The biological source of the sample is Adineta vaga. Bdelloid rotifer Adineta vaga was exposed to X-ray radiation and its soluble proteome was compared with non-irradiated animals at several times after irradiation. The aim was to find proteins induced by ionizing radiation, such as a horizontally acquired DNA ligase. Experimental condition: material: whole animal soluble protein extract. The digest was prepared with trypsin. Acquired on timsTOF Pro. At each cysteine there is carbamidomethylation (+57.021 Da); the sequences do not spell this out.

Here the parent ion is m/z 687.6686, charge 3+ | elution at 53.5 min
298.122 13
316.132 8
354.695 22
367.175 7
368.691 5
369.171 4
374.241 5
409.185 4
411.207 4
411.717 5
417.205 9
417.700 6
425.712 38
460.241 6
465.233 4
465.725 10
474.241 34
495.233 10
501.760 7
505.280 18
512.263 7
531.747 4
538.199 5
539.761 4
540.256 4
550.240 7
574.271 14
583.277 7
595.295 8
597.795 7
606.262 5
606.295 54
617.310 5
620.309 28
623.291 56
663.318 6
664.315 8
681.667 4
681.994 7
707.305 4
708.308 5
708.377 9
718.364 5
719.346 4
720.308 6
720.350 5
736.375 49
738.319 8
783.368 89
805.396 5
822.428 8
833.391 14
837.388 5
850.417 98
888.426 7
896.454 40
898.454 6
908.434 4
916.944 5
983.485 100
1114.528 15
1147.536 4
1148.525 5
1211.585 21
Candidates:
* TQHQQINPMSIYDMQVK - uncertain
* TQHQQINPMSLYDMQVK - uncertain
Neutral mass: 2059.984 Da
Labelled peaks (first sequence):
374.241 y3
505.280 y4
620.309 y5
783.368 y6
896.454 y7
983.485 y8
1114.528 y9
1211.585 y10
606.295 y10²⁺
663.318 y11²⁺
367.175 b3
495.233 b4
623.291 b5
736.375 b6
368.691 b6²⁺
850.417 b7
425.712 b7²⁺
474.241 b8²⁺
539.761 b9²⁺
583.277 b10²⁺
606.262 b5-NH3
718.364 b6-H2O
719.346 b6-NH3
833.391 b7-NH3
417.205 b7-NH3²⁺
465.233 b8-H2O²⁺
465.725 b8-NH3²⁺
1147.536 b10-H2O
1148.525 b10-NH3
574.271 b10-H2O²⁺
595.295 a5
708.377 a6
822.428 a7
681.667 p-H2O³⁺
681.994 p-NH3³⁺
298.122 internal PMS-H2O
316.132 internal PMS
538.199 internal YDMQ
707.305 internal PMSIYD